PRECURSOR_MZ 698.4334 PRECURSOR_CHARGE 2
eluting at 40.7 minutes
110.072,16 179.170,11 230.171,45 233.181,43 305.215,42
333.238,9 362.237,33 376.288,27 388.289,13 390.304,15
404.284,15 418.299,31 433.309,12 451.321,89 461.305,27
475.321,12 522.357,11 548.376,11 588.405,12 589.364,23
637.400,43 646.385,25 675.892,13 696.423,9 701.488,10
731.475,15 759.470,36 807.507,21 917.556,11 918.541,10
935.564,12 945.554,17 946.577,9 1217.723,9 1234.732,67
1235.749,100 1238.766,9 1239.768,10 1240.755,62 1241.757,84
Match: [+304.2071]-GVQGLWK[+304.2071], 0.99
Matched intensity: 39% | Bonds covered: 6 of 6 | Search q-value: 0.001 | Species: Homo sapiens | Observed mass: 1394.852 Da
Marked peaks:
mz,ion
305.215,intact tag
362.237,b1
433.309,a2
451.321,y1
461.305,b2
589.364,b3
637.400,y2
646.385,b4
731.475,a5
759.470,b5
807.507,y4
917.556,a6
918.541,y5-NH3
935.564,y5
945.554,b6

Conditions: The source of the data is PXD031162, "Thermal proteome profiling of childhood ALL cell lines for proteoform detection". Organism(s): Homo sapiens. Experimental condition: material: cells; health: childhood B cell precursor acute lymphoblastic leukemia; extract: soluble protein after heat treatment; fraction: 57. The proteins had been digested by trypsin. Peptides were fragmented with HCD and the spectra were recorded on Q Exactive HF.